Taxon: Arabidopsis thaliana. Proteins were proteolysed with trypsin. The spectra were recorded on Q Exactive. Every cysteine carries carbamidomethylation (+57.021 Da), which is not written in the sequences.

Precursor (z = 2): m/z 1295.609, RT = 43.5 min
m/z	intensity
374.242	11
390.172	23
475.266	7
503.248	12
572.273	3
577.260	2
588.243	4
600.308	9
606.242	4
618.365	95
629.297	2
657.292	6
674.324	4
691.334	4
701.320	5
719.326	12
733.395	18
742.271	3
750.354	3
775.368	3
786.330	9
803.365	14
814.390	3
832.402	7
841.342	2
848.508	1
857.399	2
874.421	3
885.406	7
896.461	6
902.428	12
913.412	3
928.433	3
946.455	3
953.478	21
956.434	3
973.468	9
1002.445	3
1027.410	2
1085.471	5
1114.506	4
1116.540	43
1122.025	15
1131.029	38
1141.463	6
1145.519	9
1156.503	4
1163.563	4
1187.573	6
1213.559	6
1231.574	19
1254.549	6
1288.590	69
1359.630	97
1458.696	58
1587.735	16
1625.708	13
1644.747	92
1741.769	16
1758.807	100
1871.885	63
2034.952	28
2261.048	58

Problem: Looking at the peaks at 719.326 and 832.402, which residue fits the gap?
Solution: The spacing comes out at 113.076. That corresponds to leucine or isoleucine (L/I), residue mass 113.084.

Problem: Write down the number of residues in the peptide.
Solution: Its length is 24 residues.

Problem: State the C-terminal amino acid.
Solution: K = lysine.

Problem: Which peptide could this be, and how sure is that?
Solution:
1. SEIPEYLNGEVAGDYGYDPFGLGK [0.99]

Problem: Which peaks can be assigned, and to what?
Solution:
374.242	y4+
503.248	internal IPEY
618.365	y6+
691.334	a6+
701.320	b6-H2O+
719.326	b6+
733.395	y7+
832.402	b7+
896.461	y8+
928.433	b8-H2O+
946.455	b8+
953.478	y9+
1114.506	b10-H2O+
1116.540	y10+
1122.025	y21-H2O++
1131.029	y21++
1187.573	y22++
1231.574	b11+
1288.590	y12+
1458.696	y14+
1587.735	y15+
1644.747	y16+
1741.769	y17-NH3+
1758.807	y17+
1871.885	y18+
2034.952	y19+
2261.048	y21+

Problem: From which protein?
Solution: Chlorophyll a-b binding protein CP26, chloroplastic (LHCB5, Q9XF89), residues 79 to 102; the same sequence is also encoded elsewhere (other genes: 1).

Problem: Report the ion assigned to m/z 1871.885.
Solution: That's y18+ at m/z 1871.885, in other words the last 18 residues (LNGEVAGDYGYDPFGLGK), charge 1+.